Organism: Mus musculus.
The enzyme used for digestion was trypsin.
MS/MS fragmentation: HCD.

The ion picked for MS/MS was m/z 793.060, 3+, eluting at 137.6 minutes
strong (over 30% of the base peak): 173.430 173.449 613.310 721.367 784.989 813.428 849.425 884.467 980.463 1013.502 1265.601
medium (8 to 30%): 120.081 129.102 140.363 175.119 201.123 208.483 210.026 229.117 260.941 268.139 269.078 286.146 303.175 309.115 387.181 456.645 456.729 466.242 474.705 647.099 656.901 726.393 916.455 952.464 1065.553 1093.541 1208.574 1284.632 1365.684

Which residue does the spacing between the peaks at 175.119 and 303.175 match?
Difference 128.056, in line with glutamine (Q) (residue mass 128.059).

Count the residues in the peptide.
Peptide length = 22 residues.

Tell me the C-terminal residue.
R, arginine.

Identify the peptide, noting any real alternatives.
[Gln->pyro-Glu]-QRPALGDAGMLDGVEASLFYQR (very strong, 99%)

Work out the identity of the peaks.
980.463 -> b10+, 1265.601 -> b13+, 1013.502 -> y8+, 849.425 -> b9+, 613.310 -> y4+, 884.467 -> y7+, 813.428 -> y6+, 721.367 -> b7+, 726.393 -> y5+, 466.242 -> y3+, 952.464 -> a10+, 1208.574 -> b12+, 1284.632 -> y11+, 1093.541 -> b11+, 175.119 -> y1+, 1065.553 -> a11+, 303.175 -> y2+, 229.117 -> int LD, 268.139 -> b2+, 286.146 -> y2-NH3+, 201.123 -> int SL, 120.081 -> imm F

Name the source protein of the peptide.
Centriolar satellite-associated tubulin polyglutamylase complex regulator 1 (Cstpp1, Q8BHR8), residues 184 to 205.

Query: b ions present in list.
b2, b7, b9, b10, b11, b12 and b13.

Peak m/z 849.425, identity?
m/z 849.425: b9+, the first 9 residues (QRPALGDAG), charge 1+.